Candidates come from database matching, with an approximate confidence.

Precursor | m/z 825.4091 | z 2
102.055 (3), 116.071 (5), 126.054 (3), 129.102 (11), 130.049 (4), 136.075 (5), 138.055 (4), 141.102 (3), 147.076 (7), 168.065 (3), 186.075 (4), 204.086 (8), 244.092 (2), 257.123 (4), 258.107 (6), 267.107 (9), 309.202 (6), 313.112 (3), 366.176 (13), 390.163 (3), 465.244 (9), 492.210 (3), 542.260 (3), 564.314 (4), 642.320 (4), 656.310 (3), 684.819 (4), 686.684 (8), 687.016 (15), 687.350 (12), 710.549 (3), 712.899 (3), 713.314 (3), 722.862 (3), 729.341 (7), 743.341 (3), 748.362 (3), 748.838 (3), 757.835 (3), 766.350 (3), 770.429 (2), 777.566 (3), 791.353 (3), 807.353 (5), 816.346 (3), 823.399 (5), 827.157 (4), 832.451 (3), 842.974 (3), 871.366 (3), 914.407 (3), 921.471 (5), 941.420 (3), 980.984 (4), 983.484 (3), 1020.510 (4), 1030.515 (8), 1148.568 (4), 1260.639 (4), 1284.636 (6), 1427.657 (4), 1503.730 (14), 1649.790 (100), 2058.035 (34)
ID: (+42.01)-SHVVVKNDPELDQQ 99%
Mods: acetylation on the N-terminus; Theoretical neutral mass: 1648.8057 Da; Share of listed intensity explained: 22%; From protein: ATP-dependent RNA helicase DDX3Y (DDX3Y, O15523); Residues: 2-15; Taxon: Homo sapiens; Order not fixed by the main ion series: K6-D8, P9-L11, D12-Q13
Ions assigned:
147.076 y1
390.163 y3
729.341 y6
1284.636 y11
130.049 b1
267.107 b2
366.176 b3
465.244 b4
564.314 b5
921.471 b8
1260.639 b11
1503.730 b13
257.123 y2-H2O
258.107 y2-NH3
102.055 a1

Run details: Species listed for the study: Homo sapiens and Mus musculus. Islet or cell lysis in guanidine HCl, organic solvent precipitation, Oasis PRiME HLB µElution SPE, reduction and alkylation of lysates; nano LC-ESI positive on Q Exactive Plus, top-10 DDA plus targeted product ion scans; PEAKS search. Prep note: protease digestion skipped.